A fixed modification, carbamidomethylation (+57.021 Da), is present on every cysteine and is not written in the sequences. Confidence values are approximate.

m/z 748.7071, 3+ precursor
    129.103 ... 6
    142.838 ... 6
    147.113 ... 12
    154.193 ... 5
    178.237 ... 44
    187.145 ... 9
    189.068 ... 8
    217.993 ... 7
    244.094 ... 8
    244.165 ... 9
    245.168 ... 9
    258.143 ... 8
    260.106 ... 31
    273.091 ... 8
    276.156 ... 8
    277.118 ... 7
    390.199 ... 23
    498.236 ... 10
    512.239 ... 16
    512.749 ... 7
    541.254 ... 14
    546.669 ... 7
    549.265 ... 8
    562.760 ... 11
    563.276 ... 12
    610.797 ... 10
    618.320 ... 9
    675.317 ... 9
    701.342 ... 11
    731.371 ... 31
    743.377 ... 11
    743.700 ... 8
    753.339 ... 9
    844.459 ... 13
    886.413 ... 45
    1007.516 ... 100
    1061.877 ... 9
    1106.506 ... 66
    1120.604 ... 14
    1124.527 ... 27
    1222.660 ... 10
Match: [+42.0106]-TM[+15.9949]DIRPNHTIYINNLNEK, very strong, 99%
Modifications: acetylation on the N-terminus and oxidation on M2; Elemental formula: C96H154N28O32S; Calculated monoisotopic mass: 2243.1005 Da; Cleavages seen: 10 of 17; Neutral mass: 2243.099 Da; Order not shown by the fragments: T1-R5, P6-N7, N13-L15
Peak annotations:
    129.103 ... 6 (y1-H2O+)
    142.838 ... 6 (?)
    147.113 ... 12 (y1+)
    154.193 ... 5 (?)
    178.237 ... 44 (?)
    187.145 ... 9 (?)
    189.068 ... 8 (?)
    217.993 ... 7 (?)
    244.094 ... 8 (internal-NE)
    244.165 ... 9 (?)
    245.168 ... 9 (?)
    258.143 ... 8 (y2-H2O+)
    260.106 ... 31 (?)
    273.091 ... 8 (b2-H2O+)
    276.156 ... 8 (y2+)
    277.118 ... 7 (?)
    390.199 ... 23 (y3+)
    498.236 ... 10 (?)
    512.239 ... 16 (b8++)
    512.749 ... 7 (?)
    541.254 ... 14 (?)
    546.669 ... 7 (?)
    549.265 ... 8 (?)
    562.760 ... 11 (b9++)
    563.276 ... 12 (?)
    610.797 ... 10 (b10-NH3++)
    618.320 ... 9 (?)
    675.317 ... 9 (b5+)
    701.342 ... 11 (?)
    731.371 ... 31 (y6+)
    743.377 ... 11 (?)
    743.700 ... 8 (?)
    753.339 ... 9 (?)
    844.459 ... 13 (y7+)
    886.413 ... 45 (b7+)
    1007.516 ... 100 (y8+)
    1061.877 ... 9 (?)
    1106.506 ... 66 (b9-H2O+)
    1120.604 ... 14 (y9+)
    1124.527 ... 27 (b9+)
    1222.660 ... 10 (?)

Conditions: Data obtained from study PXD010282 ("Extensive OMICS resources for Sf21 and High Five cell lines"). Organisms in this study: Spodoptera frugiperda and Trichoplusia ni. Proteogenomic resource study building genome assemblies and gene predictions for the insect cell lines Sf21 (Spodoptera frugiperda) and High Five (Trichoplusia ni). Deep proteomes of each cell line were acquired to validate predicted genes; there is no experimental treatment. Sample conditions: strain: High Five; material: cells; extract: tryptic peptides, high pH reversed-phase prefractionated; method: MaxQuant Andromeda peak list, HCD FTMS. The proteins were cleaved with trypsin. Note that fragments of known charge are reported as if singly charged.